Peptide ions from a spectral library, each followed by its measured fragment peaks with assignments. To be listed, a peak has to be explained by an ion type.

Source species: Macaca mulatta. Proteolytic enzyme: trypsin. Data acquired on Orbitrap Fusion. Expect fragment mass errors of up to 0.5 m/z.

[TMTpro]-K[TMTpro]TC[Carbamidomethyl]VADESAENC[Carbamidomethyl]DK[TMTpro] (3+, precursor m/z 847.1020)
peak 451.30 32.2 [y1], peak 549.30 10.0 [b4++ or y2-NH3], peak 566.42 23.0 [y2], peak 584.80 16.6 [b5++], peak 642.35 100.0 [b6++], peak 706.91 44.8 [b7++]
peak 726.36 25.6 [y3], peak 727.36 7.3 [y3 isotope], peak 737.47 7.4 [b1], peak 741.37 6.2 [b8-H2O++], peak 750.38 37.4 [b8++], peak 776.94 15.9 [b9-H2O++]
peak 785.91 33.0 [b9++], peak 840.52 21.0 [y4], peak 907.49 28.9 [b11++], peak 969.50 23.7 [y5], peak 987.45 13.8 [b12++], peak 1040.50 18.7 [y6]
peak 1044.99 43.1 [b13++], peak 1127.57 23.8 [y7], peak 1128.51 11.4 [y7 isotope], peak 1238.55 9.2 [y8-H2O], peak 1256.56 36.9 [y8], peak 1257.56 12.1 [y8 isotope]
peak 1283.71 10.3 [b6], peak 1371.58 11.7 [y9], peak 1442.68 7.2 [y10]
Reliability: almost certain, 99%

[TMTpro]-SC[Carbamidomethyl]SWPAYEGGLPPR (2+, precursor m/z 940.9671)
peak 369.20 10.3 [y3], peak 552.32 4.8 [b2], peak 596.27 28.9 [y6], peak 597.32 8.4 [y6 isotope], peak 611.34 7.1 [a3], peak 621.26 4.5 [b3-H2O]
peak 639.25 15.4 [b3], peak 725.31 8.9 [y7], peak 797.38 16.5 [a4], peak 807.37 13.4 [b4-H2O], peak 825.33 38.6 [b4], peak 826.30 5.7 [b4 isotope]
peak 922.45 10.7 [b5], peak 931.89 7.0 [precursor-H2O++], peak 959.41 8.4 [y9], peak 993.43 8.0 [b6], peak 1056.52 100.0 [y10], peak 1156.46 10.6 [b7]
peak 1242.56 14.2 [y11], peak 1243.59 6.5 [y11 isotope], peak 1285.55 29.7 [b8], peak 1329.68 15.8 [y12], peak 1399.61 4.3 [b10], peak 1489.69 15.7 [y13]
peak 1512.65 39.6 [b11], peak 1513.81 9.1 [b11 isotope]
Reliability: almost certain, 99%

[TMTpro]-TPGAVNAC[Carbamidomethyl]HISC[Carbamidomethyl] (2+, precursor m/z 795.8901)
peak 406.31 20.0 [b1], peak 516.20 7.6 [y4], peak 593.31 15.6 [y11++], peak 606.78 75.1 [b9++], peak 631.39 8.6 [b4], peak 663.31 100.0 [b10++]
peak 676.31 10.9 [y5], peak 677.15 4.2 [y5 isotope], peak 706.91 50.0 [b11++], peak 730.47 11.9 [b5], peak 731.44 4.1 [b5 isotope], peak 786.90 10.3 [precursor-H2O++]
peak 844.50 6.8 [b6], peak 861.35 8.9 [y7], peak 862.36 4.1 [y7 isotope], peak 915.51 16.7 [b7], peak 1075.58 27.8 [b8], peak 1076.56 21.6 [b8 isotope]
peak 1185.51 34.2 [y11], peak 1186.54 18.4 [y11 isotope]
Reliability: almost certain, 99%